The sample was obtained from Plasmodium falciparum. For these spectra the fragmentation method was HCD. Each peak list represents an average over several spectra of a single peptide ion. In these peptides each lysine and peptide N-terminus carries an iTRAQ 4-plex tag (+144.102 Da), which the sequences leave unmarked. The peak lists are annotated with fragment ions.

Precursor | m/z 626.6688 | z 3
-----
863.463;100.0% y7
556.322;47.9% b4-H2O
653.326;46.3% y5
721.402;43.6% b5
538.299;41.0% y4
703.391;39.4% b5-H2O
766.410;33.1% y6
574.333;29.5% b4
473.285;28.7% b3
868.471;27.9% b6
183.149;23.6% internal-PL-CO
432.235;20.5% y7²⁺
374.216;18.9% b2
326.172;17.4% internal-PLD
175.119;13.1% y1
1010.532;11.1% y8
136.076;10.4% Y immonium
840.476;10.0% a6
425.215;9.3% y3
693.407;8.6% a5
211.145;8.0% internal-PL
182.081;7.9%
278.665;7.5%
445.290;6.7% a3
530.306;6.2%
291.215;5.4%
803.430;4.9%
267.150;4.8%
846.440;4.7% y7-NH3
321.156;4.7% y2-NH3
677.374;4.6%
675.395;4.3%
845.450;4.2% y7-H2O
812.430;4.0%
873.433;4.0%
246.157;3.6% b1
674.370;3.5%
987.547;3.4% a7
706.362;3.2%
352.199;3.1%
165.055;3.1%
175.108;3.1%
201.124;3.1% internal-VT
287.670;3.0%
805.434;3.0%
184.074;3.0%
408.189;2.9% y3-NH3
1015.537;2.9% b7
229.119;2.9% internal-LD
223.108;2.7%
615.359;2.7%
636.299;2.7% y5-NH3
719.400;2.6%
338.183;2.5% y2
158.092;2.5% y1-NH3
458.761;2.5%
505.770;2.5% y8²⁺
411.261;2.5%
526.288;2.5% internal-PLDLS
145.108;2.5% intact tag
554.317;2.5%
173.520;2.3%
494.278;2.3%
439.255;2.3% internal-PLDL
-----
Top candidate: TQVTFFFPLDLSYR
Confidence in the match: 0.99
Next best: none
Mods: only the fixed ones
Molecular formula: C88[13C]3H132N19[15N]O23